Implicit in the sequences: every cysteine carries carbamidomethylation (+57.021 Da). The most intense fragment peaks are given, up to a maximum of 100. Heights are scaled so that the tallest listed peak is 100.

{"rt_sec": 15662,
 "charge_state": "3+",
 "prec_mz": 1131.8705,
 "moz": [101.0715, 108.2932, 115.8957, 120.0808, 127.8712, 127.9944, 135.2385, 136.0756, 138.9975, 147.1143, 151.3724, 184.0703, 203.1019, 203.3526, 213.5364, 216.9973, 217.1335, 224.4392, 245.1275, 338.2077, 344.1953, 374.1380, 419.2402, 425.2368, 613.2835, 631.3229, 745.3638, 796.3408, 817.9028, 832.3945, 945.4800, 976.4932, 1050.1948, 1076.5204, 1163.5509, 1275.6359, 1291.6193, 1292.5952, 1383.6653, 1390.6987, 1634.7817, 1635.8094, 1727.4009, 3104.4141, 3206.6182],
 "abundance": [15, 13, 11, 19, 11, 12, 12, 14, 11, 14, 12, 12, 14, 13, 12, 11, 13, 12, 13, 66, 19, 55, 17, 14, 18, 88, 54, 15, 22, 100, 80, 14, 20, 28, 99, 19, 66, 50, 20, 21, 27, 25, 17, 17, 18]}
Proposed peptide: Q(+0.98)LLSNPEMMVQIMENPFVQSMLSNPDLMR (prob. 0.35) or QLLSNPEMMVQIMEN(+0.98)PFVQSMLSNPDLMR (prob. 0.20) or QLLSN(+0.98)PEMMVQIMENPFVQSMLSNPDLMR (prob. 0.15) or QLLSNPEMMVQ(+0.98)IMENPFVQSMLSNPDLMR (prob. 0.15)
Organism: Homo sapiens
Ions assigned, assuming the first: 832.3945: y7, 1163.5509: y10, 631.3229: y5, 945.4800: y8, 1291.6193: y11, 338.2077: b3-18, 745.3638: y6, 1076.5204: y9, 1634.7817: y14, 817.9028: y14^2, 344.1953: int PFV, 120.0808: Imm-F, 419.2402: y3, 101.0715: Imm-Q, 425.2368: b4-18, 245.1275: int PF, 217.1335: int PF-28

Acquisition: Organism of origin: Homo sapiens. The sample: strain: HCT116; material: cells; medium: SILAC RPMI 1640 with dialysed fetal bovine serum; method: triple SILAC, Q Exactive DDA Top12 proteome. The peptides result from digestion with trypsin. Fragmented by HCD.